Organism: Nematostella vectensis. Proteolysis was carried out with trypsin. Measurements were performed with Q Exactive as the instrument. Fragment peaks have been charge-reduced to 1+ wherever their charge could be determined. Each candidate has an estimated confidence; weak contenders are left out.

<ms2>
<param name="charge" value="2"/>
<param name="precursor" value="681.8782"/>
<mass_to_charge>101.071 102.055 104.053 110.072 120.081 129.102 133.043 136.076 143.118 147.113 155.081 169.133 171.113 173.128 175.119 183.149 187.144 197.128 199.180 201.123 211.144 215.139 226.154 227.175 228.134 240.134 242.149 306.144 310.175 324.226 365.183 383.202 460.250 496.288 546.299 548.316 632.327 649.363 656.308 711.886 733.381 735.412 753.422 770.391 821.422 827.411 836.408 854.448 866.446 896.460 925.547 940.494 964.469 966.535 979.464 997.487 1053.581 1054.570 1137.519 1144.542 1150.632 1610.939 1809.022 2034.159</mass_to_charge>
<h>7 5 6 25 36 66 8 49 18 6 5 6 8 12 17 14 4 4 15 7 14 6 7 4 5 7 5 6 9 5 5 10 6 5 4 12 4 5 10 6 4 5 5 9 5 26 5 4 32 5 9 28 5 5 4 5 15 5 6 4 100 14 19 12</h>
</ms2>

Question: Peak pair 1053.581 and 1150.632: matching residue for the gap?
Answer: The match is proline (P): gap 97.051, residue mass 97.053.

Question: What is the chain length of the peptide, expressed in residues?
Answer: 13 residues.

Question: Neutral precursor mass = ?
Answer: 1361.742 Da, i.e. (m/z − 1.00728) × 2.

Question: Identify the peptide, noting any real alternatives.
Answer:
- (+42.01)-AVPLLGSHLSNGR	99%

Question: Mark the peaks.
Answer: 1150.632 [y11]; 940.494 [y9]; 827.411 [y8]; 110.072 [immonium H]; 175.119 [y1]; 1053.581 [y10]; 310.175 [b3]; 770.391 [y7]; 324.226 [internal PLL]; 546.299 [y5]

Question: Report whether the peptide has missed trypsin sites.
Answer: The peptide contains none.

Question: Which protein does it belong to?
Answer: Vacuolar protein sorting-associated protein 33A (NEMVEDRAFT_v1g95934, A7RWL2), residues 2 to 14 (other genes whose proteins hold it: 1).

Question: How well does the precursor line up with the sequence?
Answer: That is an error of +0.2 ppm, since the calculated m/z is 681.8781.

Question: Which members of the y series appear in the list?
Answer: y1, y5, y7, y8, y9, y10 and y11.